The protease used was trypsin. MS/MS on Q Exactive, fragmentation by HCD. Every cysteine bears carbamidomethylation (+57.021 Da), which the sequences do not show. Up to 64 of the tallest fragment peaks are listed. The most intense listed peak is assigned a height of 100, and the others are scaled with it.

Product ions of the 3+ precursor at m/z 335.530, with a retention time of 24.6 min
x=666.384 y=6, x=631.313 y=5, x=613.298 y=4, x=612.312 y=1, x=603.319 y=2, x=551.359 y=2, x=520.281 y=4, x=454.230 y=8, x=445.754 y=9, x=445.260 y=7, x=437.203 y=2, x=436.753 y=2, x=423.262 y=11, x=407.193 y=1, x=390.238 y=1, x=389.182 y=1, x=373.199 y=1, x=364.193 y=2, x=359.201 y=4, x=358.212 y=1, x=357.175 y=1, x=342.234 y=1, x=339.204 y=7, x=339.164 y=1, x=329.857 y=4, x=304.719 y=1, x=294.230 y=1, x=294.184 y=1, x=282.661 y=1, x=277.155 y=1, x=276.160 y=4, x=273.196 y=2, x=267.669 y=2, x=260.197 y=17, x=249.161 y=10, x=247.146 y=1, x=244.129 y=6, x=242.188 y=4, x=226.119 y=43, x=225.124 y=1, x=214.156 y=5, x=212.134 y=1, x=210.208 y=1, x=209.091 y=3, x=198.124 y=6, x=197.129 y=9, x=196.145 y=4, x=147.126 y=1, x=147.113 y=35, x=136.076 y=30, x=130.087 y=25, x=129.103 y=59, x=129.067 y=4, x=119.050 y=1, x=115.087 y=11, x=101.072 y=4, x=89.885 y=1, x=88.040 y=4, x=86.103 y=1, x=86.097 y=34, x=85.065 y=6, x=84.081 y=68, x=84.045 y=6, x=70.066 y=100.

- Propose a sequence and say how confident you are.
  PQIDKYLK
Probability: 0.99

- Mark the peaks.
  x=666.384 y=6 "y5", x=631.313 y=5 "unknown", x=613.298 y=4 "unknown", x=612.312 y=1 "unknown", x=603.319 y=2 "unknown", x=551.359 y=2 "y4", x=520.281 y=4 "IDKY internal", x=454.230 y=8 "b4", x=445.754 y=9 "y7-NH3 2+", x=445.260 y=7 "y7-H2O 2+", x=437.203 y=2 "b4-NH3", x=436.753 y=2 "unknown", x=423.262 y=11 "y3", x=407.193 y=1 "DKY internal", x=390.238 y=1 "y6 2+", x=389.182 y=1 "unknown", x=373.199 y=1 "b6 2+", x=364.193 y=2 "b6-H2O 2+", x=359.201 y=4 "unknown", x=358.212 y=1 "unknown", x=357.175 y=1 "QID internal", x=342.234 y=1 "unknown", x=339.204 y=7 "b3", x=339.164 y=1 "unknown", x=329.857 y=4 "p-NH3 3+", x=304.719 y=1 "unknown", x=294.230 y=1 "unknown", x=294.184 y=1 "unknown", x=282.661 y=1 "b5-H2O 2+", x=277.155 y=1 "YL internal", x=276.160 y=4 "unknown", x=273.196 y=2 "unknown", x=267.669 y=2 "y4-NH3 2+", x=260.197 y=17 "y2", x=249.161 y=10 "YL-CO internal", x=247.146 y=1 "unknown", x=244.129 y=6 "DK internal", x=242.188 y=4 "y2-H2O", x=226.119 y=43 "b2", x=225.124 y=1 "unknown", x=214.156 y=5 "unknown", x=212.134 y=1 "y3 2+", x=210.208 y=1 "unknown", x=209.091 y=3 "b2-NH3", x=198.124 y=6 "a2", x=197.129 y=9 "unknown", x=196.145 y=4 "unknown", x=147.126 y=1 "unknown", x=147.113 y=35 "y1", x=136.076 y=30 "imm. Y", x=130.087 y=25 "y1-NH3", x=129.103 y=59 "y1-H2O", x=129.067 y=4 "unknown", x=119.050 y=1 "unknown", x=115.087 y=11 "unknown", x=101.072 y=4 "imm. Q", x=89.885 y=1 "unknown", x=88.040 y=4 "imm. D", x=86.103 y=1 "unknown", x=86.097 y=34 "imm. L/I", x=85.065 y=6 "unknown", x=84.081 y=68 "imm. K-NH3", x=84.045 y=6 "imm. Q-NH3", x=70.066 y=100 "imm. P".

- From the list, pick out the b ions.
  b2, b3, b4 and b6.

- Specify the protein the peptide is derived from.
  Glutathione S-transferase class-mu 26 kDa isozyme (P08515, Schistosoma japonicum), residues 187 to 194.

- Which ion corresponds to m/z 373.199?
  The peak at m/z 373.199 is the ion b6 2+, which here means the first 6 residues (PQIDKY), charge 2+.